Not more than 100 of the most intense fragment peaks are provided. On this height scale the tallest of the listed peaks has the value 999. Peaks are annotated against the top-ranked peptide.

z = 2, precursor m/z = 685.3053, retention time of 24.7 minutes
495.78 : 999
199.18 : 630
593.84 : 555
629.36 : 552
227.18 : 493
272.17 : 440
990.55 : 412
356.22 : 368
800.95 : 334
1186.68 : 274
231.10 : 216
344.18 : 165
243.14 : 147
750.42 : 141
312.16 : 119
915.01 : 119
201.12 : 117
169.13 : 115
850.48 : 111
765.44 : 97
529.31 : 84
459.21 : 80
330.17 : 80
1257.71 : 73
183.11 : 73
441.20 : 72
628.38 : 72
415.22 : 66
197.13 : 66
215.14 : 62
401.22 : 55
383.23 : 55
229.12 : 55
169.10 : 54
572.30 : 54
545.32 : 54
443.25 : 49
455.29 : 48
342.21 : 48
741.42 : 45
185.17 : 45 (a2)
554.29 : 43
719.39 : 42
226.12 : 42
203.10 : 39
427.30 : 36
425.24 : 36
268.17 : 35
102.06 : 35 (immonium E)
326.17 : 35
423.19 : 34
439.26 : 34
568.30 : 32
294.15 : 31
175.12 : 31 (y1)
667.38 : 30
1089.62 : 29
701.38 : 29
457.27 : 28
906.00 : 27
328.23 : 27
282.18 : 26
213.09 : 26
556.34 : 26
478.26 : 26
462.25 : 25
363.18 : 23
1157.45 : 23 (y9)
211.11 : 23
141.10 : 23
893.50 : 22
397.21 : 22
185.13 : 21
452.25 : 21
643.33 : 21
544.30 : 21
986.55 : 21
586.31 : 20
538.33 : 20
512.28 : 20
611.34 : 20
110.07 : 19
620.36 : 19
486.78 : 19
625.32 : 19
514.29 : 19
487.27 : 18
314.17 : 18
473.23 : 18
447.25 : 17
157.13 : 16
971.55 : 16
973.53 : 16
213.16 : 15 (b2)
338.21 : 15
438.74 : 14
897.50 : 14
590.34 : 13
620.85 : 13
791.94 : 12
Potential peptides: {"LVDEMDDETFR": 0.60}
Measured neutral mass: 1368.596 Da
Likely co-fragmented peptide: LLEVTEIAPVPQHVKEPR (3+, m/z 685.73): b2 227.18, y2 272.17, b3 356.22, y3 401.22, b4 455.29, y4 529.31, y5 628.38, y6 765.44, y8 990.55, y9 1089.62, y10 1186.68, y11 1257.71

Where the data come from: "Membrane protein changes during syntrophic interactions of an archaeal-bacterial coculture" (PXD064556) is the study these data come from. The study's record names Nitratidesulfovibrio vulgaris str. Hildenborough and Methanococcus maripaludis S2. The proteins were cleaved with trypsin. Peptides were fragmented with HCD and the spectra were recorded on Orbitrap Exploris 480.